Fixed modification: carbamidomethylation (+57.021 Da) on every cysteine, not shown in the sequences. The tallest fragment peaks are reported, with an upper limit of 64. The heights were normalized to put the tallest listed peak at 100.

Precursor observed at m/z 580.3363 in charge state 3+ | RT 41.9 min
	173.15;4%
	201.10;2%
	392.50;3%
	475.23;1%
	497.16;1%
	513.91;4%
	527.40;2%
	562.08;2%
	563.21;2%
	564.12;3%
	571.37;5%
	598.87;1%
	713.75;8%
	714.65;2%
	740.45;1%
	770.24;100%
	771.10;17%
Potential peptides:
* TVIDNVEGKPVEVVLK - 90%
Formula: C78H135N19O25; Monoisotopic mass: 1737.9877 Da; Error: -0.3 ppm; Source protein: Inosineuridine preferring nucleoside hydrolase family protein (ACA1_391430, L8GQ41); Residues the ladder does not order: T1-V2, D4-K9, P10-K16
Ion assignments:
- 770.24: y14 2+
- 713.75: y13 2+
- 173.15: a2
- 513.91: y14 3+
- 392.50: y7 2+
- 201.10: b2

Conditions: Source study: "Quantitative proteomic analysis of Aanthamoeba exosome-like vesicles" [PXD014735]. The sample was sourced from Acanthamoeba castellanii. Sample details: strain: ATCC 30010; material: extracellular vesicles from culture supernatant; medium: PYG medium (proteose peptone yeast extract glucose); extract: exosome-like vesicle protein, trypsin digest, desalted. Digestion was done with trypsin. Data were collected with CID fragmentation on LTQ Orbitrap. Fragments were measured at unit resolution, so match them within 0.5 m/z.